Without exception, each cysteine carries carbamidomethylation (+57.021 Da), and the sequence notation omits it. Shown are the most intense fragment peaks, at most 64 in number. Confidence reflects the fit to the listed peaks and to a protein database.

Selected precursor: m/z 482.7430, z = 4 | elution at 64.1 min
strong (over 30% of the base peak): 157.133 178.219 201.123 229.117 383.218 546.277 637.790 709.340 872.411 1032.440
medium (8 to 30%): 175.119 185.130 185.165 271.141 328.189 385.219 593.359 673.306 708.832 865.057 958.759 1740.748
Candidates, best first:
  ALDLVAAK[+114.0429]CYYYHAR (high, 99%)
PTMs: a diglycine remnant of ubiquitin on K8
Chemical formula: C87H130N24O24S
Calculated mass: 1926.9411 Da
Error: +1.0 ppm
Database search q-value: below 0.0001
Species: Homo sapiens
Measured neutral mass: 1926.943 Da
Fragment ions: 157.133 a2, 175.119 y1, 185.130 b2, 201.123 internal-LD-CO, 229.117 internal-LD, 328.189 internal-DLV, 383.218 y3, 385.219 internal-AAK[+114.0429], 546.277 y4, 637.790 y8^2, 673.306 y9^2, 708.832 y10^2, 709.340 y5, 872.411 y6, 1032.440 y7

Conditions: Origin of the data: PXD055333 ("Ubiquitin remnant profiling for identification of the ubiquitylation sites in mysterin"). Organism(s): Homo sapiens. Recorded for this sample: strain: HEK293T; material: cells; extract: K-ε-GG ubiquitin remnant peptide enrichment. The digest was prepared with trypsin. How were the spectra acquired? On Orbitrap Fusion Lumos, using HCD.